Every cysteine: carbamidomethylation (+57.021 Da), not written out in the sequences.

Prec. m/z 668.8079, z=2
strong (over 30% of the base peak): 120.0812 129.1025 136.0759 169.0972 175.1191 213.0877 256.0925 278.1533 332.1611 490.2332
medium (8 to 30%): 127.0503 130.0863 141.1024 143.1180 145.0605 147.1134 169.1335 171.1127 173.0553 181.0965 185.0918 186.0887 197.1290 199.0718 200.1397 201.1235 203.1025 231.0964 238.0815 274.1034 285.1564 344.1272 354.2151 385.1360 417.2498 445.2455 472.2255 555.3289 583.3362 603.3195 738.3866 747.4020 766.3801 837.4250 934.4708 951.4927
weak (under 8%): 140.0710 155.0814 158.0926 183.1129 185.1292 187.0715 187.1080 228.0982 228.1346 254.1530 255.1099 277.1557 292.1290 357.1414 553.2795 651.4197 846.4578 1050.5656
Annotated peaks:
- y1-H2O, 129.1025
- y1-NH3, 130.0863
- immonium Y, 136.0759
- a2, 145.0605
- y1, 147.1134
- b2, 173.0553
- b3-H2O, 256.0925
- b3, 274.1034
- y2, 278.1533
- int(PAY), 332.1611
- int(PDM), 344.1272
- b4-H2O, 385.1360
- int(PAYL), 445.2455
- y4-H2O, 472.2255
- y4, 490.2332
- y5, 603.3195
- y6, 766.3801
- y7, 837.4250
- y8, 934.4708
Possible peptides:
#1 GDTEPAYLPDMK	confident, 99%
Modified residues: none | Monoisotopic mass: 1335.6017 Da | Precursor mass error: -0.3 ppm | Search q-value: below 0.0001 | Source protein: Cell division topological specificity factor (minE, B4EVV5) | Position in protein: 32-43 | Order taken from the database: G1-D2, P9-D10

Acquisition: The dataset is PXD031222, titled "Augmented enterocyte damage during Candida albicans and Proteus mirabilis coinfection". Organisms in this study: Candida albicans and Proteus mirabilis HI4320. Sample details: strain: HI4320; medium: KBM cell culture medium; treatment: none (unconditioned medium); time: 5 h. Digestion of the proteins employed trypsin. Note that the instrument was Q Exactive HF.